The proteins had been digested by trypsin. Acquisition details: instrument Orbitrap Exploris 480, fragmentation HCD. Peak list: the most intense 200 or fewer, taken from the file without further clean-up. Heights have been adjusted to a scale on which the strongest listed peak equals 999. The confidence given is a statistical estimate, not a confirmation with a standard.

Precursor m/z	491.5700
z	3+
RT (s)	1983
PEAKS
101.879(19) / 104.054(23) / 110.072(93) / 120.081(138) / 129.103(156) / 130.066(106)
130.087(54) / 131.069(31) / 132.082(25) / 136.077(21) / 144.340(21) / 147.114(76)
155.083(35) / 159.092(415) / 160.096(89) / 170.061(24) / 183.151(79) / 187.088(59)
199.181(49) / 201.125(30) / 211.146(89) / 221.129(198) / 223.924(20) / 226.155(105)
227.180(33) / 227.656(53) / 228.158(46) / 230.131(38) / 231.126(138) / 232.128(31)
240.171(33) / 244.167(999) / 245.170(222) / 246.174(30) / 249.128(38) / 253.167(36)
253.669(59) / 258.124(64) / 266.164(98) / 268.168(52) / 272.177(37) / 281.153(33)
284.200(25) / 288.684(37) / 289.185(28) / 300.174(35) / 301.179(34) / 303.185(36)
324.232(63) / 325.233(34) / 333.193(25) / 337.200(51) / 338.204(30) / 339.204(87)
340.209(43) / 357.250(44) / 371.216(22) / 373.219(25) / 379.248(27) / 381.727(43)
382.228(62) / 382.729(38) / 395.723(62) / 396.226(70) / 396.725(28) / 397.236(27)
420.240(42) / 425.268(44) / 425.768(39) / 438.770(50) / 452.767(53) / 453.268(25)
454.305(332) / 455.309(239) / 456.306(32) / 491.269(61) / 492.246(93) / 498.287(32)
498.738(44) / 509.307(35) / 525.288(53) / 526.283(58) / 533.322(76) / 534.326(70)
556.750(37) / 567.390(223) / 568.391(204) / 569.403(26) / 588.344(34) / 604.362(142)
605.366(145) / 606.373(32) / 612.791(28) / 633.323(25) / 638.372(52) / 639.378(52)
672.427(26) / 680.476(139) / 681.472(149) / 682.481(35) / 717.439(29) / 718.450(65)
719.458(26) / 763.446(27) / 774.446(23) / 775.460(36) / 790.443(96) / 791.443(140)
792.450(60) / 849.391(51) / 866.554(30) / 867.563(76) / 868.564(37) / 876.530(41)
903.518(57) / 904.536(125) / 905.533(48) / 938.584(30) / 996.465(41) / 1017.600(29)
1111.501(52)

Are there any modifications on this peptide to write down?
The answer is no.

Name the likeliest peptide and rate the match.
TFLDFSEHYWK
Confidence in the match: 99%
Close rivals: none

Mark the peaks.
147.114 = y1; 333.193 = y2; 633.323 = y4; 849.391 = y6; 996.465 = y7; 498.738 = y7++; 1111.501 = y8; 612.791 = y9++; 249.128 = b2; 129.103 = y1-H2O; 130.087 = y1-NH3; 221.129 = a2; 110.072 = imm(H); 120.081 = imm(F); 136.077 = imm(Y); 159.092 = imm(W); 160.096 = imm(W) isotope
Likely interfering peptide: KHPGIAWLLPIPK (3+, m/z 490.64): 244.167 = y2; 266.164 = b2; 357.250 = y3; 420.240 = b4; 454.305 = y4; 533.322 = b5; 567.390 = y5; 604.362 = b6; 680.476 = y6; 790.443 = b7; 866.554 = y7